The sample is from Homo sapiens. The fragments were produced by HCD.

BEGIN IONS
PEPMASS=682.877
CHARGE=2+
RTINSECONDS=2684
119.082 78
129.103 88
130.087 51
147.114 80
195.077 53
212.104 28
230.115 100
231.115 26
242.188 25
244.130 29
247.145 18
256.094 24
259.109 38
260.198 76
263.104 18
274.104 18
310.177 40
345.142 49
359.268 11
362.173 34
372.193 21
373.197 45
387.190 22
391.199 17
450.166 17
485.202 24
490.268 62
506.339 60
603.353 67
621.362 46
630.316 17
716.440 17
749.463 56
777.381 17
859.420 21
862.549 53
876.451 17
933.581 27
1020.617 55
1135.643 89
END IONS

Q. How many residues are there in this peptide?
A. 12 residues in total.

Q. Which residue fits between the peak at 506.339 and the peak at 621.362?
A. Taking the difference yields 115.023, in agreement with aspartate (D), residue mass 115.027.

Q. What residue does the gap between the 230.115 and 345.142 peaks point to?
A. The match is aspartate (D): gap 115.027, residue mass 115.027.

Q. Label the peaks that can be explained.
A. 147.11 [y1 +K] | 260.20 [y2 +L] | 359.27 [y3 +V] | 506.34 [y4 +F] | 621.36 [y5 +D] | 749.46 [y6 +K] | 862.55 [y7 +I] | 933.58 [y8 +A] | 1020.62 [y9 +S] | 1135.64 [y10 +D] | 230.12 [b2 +TQ] | 345.14 [b3 +D] | 859.42 [b8] | 129.10 [y1-H2O] | 130.09 [y1-NH3] | 242.19 [y2-H2O] | 603.35 [y5-H2O] | 212.10 [b2-H2O] | 485.20 [b5-H2O] | 244.13 [internal KD] | 247.15 [internal FV] | 256.09 [internal DSA-H2O] | 263.10 [internal DF] | 274.10 [internal DSA] | 362.17 [internal DFV] | 387.19 [internal DSAI] | 391.20 [internal KDF] | 490.27 [internal KDFV]

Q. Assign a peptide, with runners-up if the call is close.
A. TQDSAIKDFVLK
How sure: 0.99

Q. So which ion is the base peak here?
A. Assignment for m/z 230.115: b2, i.e. the first 2 residues (TQ), charge 1+.